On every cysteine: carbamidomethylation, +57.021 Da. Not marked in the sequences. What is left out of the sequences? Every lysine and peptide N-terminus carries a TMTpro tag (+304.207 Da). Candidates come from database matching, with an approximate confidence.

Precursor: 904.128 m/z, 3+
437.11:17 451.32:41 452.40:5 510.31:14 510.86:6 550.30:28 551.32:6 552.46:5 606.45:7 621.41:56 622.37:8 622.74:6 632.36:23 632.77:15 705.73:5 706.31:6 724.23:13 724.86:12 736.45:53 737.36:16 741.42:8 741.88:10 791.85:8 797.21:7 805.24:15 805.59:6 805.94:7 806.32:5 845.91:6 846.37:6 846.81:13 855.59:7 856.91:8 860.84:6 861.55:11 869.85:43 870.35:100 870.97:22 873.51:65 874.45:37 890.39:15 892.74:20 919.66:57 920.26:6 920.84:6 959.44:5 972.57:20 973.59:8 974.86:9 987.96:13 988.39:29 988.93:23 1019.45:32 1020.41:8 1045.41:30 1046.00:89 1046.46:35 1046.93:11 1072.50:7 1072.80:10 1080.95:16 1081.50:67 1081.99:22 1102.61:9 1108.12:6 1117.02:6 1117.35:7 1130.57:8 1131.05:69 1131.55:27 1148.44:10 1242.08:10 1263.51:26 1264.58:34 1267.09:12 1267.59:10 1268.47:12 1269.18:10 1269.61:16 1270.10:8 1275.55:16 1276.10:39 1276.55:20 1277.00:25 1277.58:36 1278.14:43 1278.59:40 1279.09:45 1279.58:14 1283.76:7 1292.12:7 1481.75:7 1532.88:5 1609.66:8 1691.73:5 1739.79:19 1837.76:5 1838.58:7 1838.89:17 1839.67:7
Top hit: REWQDEDFAQEVHDAVK (99%)
Matched intensity: 43%
Bond coverage: 12 of 16
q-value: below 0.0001
Taxon: Streptomyces formicae
Labelled peaks: 451.32 is y1; 550.30 is y2; 621.41 is y3; 736.45 is y4; 873.51 is y5; 972.57 is y6; 724.23 is y10^2; 1691.73 is y12; 846.81 is y12^2; 1019.45 is b5; 510.31 is b5^2; 1148.44 is b6; 1263.51 is b7; 632.36 is b7^2; 706.31 is b8^2; 1481.75 is b9; 741.42 is b9^2; 1609.66 is b10; 805.24 is b10^2; 870.35 is b11^2; 1837.76 is b12; 919.66 is b12^2; 988.39 is b13^2; 1045.41 is b14^2; 1080.95 is b15^2; 855.59 is y5-18; 606.45 is y8-18^2; 1283.76 is y9-17; 1131.55 is b6-17; 860.84 is b11-18^2; 1130.57 is b6-18 or b16^2; 452.40 is y1 isotope; 622.37 is y3 isotope; 737.36 is y4 isotope; 874.45 is y5 isotope; 973.59 is y6 isotope; 1020.41 is b5 isotope; 1838.58 is b12 isotope

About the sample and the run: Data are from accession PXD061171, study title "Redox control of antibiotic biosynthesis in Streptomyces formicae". Species: Streptomyces formicae. The study examines how the formicamycin biosynthetic gene cluster in Streptomyces formicae is regulated by its pathway-specific regulators, including the redox-sensitive MarR-family repressor ForJ. Whole-cell proteomics compared wild type with a forJ deletion mutant grown on solid medium, using TMT16plex multiplexing with high-pH reversed-phase fractionation. Experimental condition: material: whole-cell biomass; medium: SFM agar; time: 5 days growth. Peptides were generated by digestion with trypsin. The instrument in this experiment was Orbitrap Eclipse; ions were fragmented by CID. Low-resolution MS/MS; allow 0.5 m/z on fragment masses.